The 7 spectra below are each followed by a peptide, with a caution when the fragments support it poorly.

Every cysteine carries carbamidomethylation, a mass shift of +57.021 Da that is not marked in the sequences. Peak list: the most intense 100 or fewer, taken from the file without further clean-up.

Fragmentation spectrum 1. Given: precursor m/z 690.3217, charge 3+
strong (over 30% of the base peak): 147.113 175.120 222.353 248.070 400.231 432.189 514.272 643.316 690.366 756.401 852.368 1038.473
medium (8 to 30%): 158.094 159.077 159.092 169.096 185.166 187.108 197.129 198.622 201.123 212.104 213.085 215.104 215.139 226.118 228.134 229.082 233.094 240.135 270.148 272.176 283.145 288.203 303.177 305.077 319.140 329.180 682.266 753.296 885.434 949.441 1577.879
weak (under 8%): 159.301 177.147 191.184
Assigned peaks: 175.120 y1 +R, 303.177 y2 +Q, 400.231 y3 +P, 514.272 y4 +N, 643.316 y5 +E, 756.401 y6 +I, 885.434 y7 +E, 215.104 b2 +VD, 158.094 y1-NH3, 187.108 a2
Peptide: VDYSALEGAN[+0.9840]YEIENPQR
Confidence: moderate, 75%
Runners-up: VDYSALEGANYEIENPQR picked at isotope +1 (very weak, 15%)
A deamidated peptide is hard to tell from a heavier isotope of the unmodified one.

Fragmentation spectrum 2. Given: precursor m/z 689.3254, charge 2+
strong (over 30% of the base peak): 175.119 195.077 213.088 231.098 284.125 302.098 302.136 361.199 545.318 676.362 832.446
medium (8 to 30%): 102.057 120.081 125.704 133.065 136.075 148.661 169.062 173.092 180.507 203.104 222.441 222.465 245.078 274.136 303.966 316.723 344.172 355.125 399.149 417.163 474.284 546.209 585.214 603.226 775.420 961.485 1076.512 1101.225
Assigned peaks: 175.119 y1 +R, 361.199 y2 +W, 474.284 y3 +L, 545.318 y4 +A, 676.362 y5 +M, 775.420 y6 +V, 832.446 y7 +G, 961.485 y8 +E, 1076.512 y9 +D, 231.098 b2 +[+27.9949]-TT, 302.136 b3 +A, 417.163 b4 +D, 546.209 b5 +E, 603.226 b6 +G, 344.172 y2-NH3, 213.088 b2-H2O, 284.125 b3-H2O, 399.149 b4-H2O, 585.214 b6-H2O, 102.057 a1, 203.104 a2, 274.136 a3, 173.092 TA internal, 245.078 DE internal, 302.098 DEG internal
Peptide: [+27.9949]-TTADEGVMALWR
Confidence: strong, 90%
Molecular formula: C59H92N16O20S
Mass error: -2.3 ppm
Bond coverage: 10 of 11
Order taken from the database: T1-T2

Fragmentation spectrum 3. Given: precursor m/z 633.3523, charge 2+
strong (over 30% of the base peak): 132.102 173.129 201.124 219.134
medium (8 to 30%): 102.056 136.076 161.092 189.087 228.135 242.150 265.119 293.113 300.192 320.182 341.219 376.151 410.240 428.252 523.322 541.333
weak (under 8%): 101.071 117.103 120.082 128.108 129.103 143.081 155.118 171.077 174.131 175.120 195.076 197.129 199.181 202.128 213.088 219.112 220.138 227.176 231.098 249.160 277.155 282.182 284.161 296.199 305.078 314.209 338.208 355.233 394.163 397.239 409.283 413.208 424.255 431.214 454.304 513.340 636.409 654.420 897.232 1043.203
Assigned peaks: 132.102 y1 +L, 219.134 y2 +S, 320.182 y3 +T, 201.124 b2 +SI, 300.192 b3 +V, 428.252 b4 +Q, 541.333 b5 +L, 654.420 b6 +L, 431.214 y4-H2O, 282.182 b3-H2O, 410.240 b4-H2O, 523.322 b5-H2O, 636.409 b6-H2O, 173.129 a2, 513.340 a5, 161.092 TS-CO internal, 171.077 TS-H2O internal, 189.087 TS internal, 199.181 LL-CO internal, 213.088 ET-H2O internal, 227.176 LL internal, 228.135 VQ internal, 231.098 ET internal, 242.150 QL internal, 249.160 LY-CO internal, 265.119 YE-CO internal, 277.155 LY internal, 293.113 YE internal, 341.219 IVQ internal, 355.233 QLL internal, 376.151 YET-H2O internal, 394.163 YET internal, 454.304 IVQL internal, 101.071 imm(Q), 102.056 imm(E), 136.076 imm(Y), 174.131 a2 M+1, 202.128 b2 M+1, 220.138 y2 M+1
Peptide: SIVQLLYETSL
Confidence: very strong, 99%
Molecular formula: C58H96N12O19
Mass error: -1.1 ppm
Bond coverage: 8 of 10
Order taken from the database: S1-I2, Y7-E8

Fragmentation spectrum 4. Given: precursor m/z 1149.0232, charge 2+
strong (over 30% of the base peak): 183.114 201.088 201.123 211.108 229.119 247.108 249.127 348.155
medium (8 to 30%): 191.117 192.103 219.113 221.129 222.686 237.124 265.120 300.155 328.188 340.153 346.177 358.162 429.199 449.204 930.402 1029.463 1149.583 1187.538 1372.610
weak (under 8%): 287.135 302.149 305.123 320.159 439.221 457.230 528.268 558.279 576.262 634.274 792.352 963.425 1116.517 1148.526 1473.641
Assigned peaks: 249.127 y2 +VM, 265.120 b2 +YT, 930.402 b8, 1029.463 b9 +V, 1116.517 b10 +S, 1187.538 b11 +A, 1372.610 b13 +GQ, 1473.641 b14 +T, 247.108 b2-H2O, 346.177 b3-H2O, 237.124 a2, 287.135 GQT internal, 300.155 AEV internal, 302.149 TFA-H2O internal, 320.159 TFA internal, 328.188 VEV internal, 340.153 EVE-H2O internal, 348.155 FAE internal, 358.162 EVE internal, 429.199 AEVE internal, 449.204 TFAE internal, 457.230 EVEV internal
Peptide: YTVENGEHVSAGQTFAEVEVM
Confidence: strong, 90%
Molecular formula: C99H149N25O36S
Mass error: +0.0 ppm
Bond coverage: 8 of 20
Order taken from the database: Y1-T2, V3-H8, G12-Q13, F15-E19, V20-M21

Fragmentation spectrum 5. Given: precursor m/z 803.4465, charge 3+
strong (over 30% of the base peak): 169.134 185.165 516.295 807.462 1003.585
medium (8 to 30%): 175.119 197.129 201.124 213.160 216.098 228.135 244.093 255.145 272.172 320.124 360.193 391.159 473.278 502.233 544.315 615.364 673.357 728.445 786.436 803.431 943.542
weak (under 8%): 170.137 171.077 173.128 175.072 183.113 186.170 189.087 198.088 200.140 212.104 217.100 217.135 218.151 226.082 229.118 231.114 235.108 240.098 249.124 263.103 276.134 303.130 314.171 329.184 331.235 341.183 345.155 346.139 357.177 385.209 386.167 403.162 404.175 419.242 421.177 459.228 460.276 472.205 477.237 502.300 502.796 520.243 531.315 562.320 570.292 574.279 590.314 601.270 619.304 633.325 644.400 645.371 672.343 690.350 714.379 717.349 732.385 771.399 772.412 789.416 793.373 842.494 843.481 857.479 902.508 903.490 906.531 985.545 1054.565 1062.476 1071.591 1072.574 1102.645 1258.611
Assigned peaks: 218.151 y2 +AK, 331.235 y3 +I, 460.276 y4 +E, 531.315 y5 +A, 644.400 y6 +L, 807.462 y7 +Y, 906.531 y8 +V, 1003.585 y9 +P, 502.300 y9++, 1102.645 y10 +V, 213.160 b2 +VL, 385.209 b4 +N[+0.9840]G, 633.325 b6 +FT, 789.416 b8 +VG, 902.508 b9 +I, 200.140 y2-H2O, 201.124 y2-NH3, 714.379 b7-H2O, 771.399 b8-H2O, 985.545 b10-H2O, 1072.574 b11-H2O, 185.165 a2, 303.130 SSQ internal, 314.171 LAE internal, 320.124 N[+0.9840]GF internal, 360.193 PVY internal, 404.175 TSSQ internal, 473.278 PVYL internal, 477.237 YLAE internal, 544.315 PVYLA internal, 673.357 PVYLAE internal, 186.170 a2 M+1
Peptide: VLN[+0.9840]GFTVGITSSQVPVYLAEIAK picked at isotope +1
Confidence: strong, 90%
Molecular formula: C111H179N25O34
Bond coverage: 14 of 22
Order taken from the database: V1-L2, N3-G4, F5-T6, V7-G8, T10-Q13, A22-K23

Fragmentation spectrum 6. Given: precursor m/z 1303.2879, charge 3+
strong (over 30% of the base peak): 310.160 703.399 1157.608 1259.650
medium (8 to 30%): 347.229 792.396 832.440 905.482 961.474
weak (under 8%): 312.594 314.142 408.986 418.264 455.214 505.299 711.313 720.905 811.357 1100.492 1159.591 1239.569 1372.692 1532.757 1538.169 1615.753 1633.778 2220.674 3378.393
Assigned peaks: 347.229 y3 +LSK, 418.264 y4 +A, 505.299 y5 +S, 703.399 y7 +PT, 832.440 y8 +E, 961.474 y9 +E, 1157.608 y11 +PV, 1372.692 y13 +SQ, 314.142 b3 +GQQ, 792.396 b7, 905.482 b8 +L, 1259.650 b9 +K[+226.0776], 1532.757 b12 +SGE, 1633.778 b13 +T, 455.214 PVEE internal
Peptide: GQQLHDILK[+226.0776]SGETPDWSASMQSQPVEEPTSALSK
Confidence: weak, 40%

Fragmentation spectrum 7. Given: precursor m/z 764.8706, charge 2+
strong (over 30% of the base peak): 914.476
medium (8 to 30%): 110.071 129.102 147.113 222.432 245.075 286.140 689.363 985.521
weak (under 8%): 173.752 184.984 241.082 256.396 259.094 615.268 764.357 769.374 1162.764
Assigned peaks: 147.113 y1 +K, 689.363 y4 +SK[+226.0776]T, 914.476 y6 +PQ, 985.521 y7 +A, 286.140 b3 +LGD, 615.268 b6 +EEA, 129.102 y1-H2O, 241.082 EE-H2O internal, 245.075 DE internal, 259.094 EE internal
Peptide: LGDEEAPQSK[+226.0776]TK
Confidence: very weak, 35%

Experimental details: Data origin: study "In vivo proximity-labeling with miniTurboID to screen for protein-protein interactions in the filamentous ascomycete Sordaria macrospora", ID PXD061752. The sample comes from Sordaria macrospora. Proximity labeling (BioID) with a smaller miniTurboID biotin ligase was tested in the filamentous fungus Sordaria macrospora, using the STRIPAK interactor SCI1 as bait. Strains expressing SCI1-TurboID, SCI1-miniTurboID (complementing a sci1 deletion) or free TurboID (control) were grown in three biological replicates, and biotinylated proteins were enriched and identified by label-free LC-MS. The protein sample was treated with trypsin for digestion. These spectra were measured on Q Exactive HF. Charge deconvolution was applied to those fragments whose charge was readable.